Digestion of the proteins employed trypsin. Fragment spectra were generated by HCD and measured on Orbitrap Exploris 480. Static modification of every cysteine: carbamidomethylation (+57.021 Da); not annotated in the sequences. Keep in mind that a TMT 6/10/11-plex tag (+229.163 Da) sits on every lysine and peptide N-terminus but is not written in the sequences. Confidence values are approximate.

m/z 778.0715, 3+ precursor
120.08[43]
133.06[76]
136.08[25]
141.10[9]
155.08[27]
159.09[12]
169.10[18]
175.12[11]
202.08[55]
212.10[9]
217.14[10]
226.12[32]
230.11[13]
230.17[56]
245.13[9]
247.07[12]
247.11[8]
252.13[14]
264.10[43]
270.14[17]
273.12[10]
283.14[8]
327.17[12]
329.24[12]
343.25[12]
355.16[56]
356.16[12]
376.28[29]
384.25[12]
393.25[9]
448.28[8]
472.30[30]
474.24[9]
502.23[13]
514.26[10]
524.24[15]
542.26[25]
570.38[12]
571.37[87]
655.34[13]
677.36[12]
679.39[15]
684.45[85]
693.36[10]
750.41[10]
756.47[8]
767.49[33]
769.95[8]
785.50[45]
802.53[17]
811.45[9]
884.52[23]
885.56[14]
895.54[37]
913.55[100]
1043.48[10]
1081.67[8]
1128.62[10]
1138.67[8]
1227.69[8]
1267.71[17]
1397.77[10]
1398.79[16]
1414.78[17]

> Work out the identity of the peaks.
Imm-F at 120.08, y1 at 133.06, internal PA-CO at 141.10, internal PG at 155.08, internal PA at 169.10, internal TQ-H2O at 212.10, internal IM-CO at 217.14, internal QP at 226.12, internal TQ at 230.11, tag ion at 230.17, internal IM at 245.13, y2-NH3 at 247.07, internal PAT-H2O at 252.13, y2 at 264.10, internal PAT at 270.14, internal SGGA at 273.12, internal QPG at 283.14, internal TQP at 327.17, b1 at 343.25, internal PGAE at 355.16, b2 at 472.30, internal PGAEF at 502.23, b3 at 571.37, b4 at 684.45, b5-H2O at 767.49, b5 at 785.50, a6 at 885.56, b6-H2O at 895.54, b6 at 913.55, b9 at 1138.67, b10 at 1267.71, b11 at 1414.78

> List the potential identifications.
IEVITQPGAEFPATSGGAIMN (very high)

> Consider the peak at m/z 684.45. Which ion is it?
The signal at m/z 684.45 is annotated b4: the first 4 residues (IEVI), charge 1+.

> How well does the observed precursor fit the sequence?
By calculation the m/z is 778.0734, which means an error of -2.4 ppm.